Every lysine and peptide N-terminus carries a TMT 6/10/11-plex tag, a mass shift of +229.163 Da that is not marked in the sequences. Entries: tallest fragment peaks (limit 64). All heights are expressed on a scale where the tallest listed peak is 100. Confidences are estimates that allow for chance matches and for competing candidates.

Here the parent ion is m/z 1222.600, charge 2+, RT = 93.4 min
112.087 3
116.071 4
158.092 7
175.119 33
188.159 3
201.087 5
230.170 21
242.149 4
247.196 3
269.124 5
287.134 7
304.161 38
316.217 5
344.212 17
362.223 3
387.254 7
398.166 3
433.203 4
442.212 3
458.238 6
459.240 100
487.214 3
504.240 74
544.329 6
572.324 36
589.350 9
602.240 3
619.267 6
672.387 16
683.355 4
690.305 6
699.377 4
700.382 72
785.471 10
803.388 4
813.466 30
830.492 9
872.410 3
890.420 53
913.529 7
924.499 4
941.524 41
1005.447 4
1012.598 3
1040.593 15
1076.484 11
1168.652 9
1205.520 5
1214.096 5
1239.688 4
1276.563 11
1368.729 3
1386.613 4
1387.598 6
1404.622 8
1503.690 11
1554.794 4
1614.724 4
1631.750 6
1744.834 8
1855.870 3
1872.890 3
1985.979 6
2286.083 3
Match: NDLQLQVQAEADSLADAEER - 99%
PTMs: only the fixed ones
Matched intensity: 93%
Cleavages seen: 19 of 19
Source protein: Myosin-1 (MYH1, Q8MJV0)
Fragment matches: y1+ = 175.12; y2+ = 304.16; y3+ = 433.20; y4+ = 504.24; y5+ = 619.27; y6+ = 690.31; y7+ = 803.39; y8+ = 890.42; y9+ = 1005.45; y10+ = 1076.48; y11+ = 1205.52; y12+ = 1276.56; y13+ = 1404.62; y14+ = 1503.69; y15+ = 1631.75; y16+ = 1744.83; y17+ = 1872.89; y18+ = 1985.98; b1+ = 344.21; b2+ = 459.24; b3+ = 572.32; b4+ = 700.38; b5+ = 813.47; b6+ = 941.52; b7+ = 1040.59; b8+ = 1168.65; b9+ = 1239.69; b10+ = 1368.73; b12+ = 1554.79; y1-NH3+ = 158.09; y2-NH3+ = 287.13; y4-NH3+ = 487.21; y5-NH3+ = 602.24; y8-H2O+ = 872.41; y13-H2O+ = 1386.61; y13-NH3+ = 1387.60; y15-NH3+ = 1614.72; y17-NH3+ = 1855.87; b2-NH3+ = 442.21; b4-NH3+ = 683.36; b6-NH3+ = 924.50; a1+ = 316.22; a3+ = 544.33; a4+ = 672.39; a5+ = 785.47; a6+ = 913.53; a7+ = 1012.60; parent-NH3++ = 1214.10; internal-AE = 201.09; internal-LQ = 242.15; R-NH3 immonium = 112.09; cleaved tag = 230.17

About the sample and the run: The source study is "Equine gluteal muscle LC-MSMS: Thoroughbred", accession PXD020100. The sample was prepared from Equus caballus. Sample details: strain: Thoroughbred; material: gluteus medius muscle; mixed groups: 5 RER-susceptible and 5 control horses in one TMT11 multiplex. Cleaved with trypsin. The spectra were recorded on Q Exactive HF.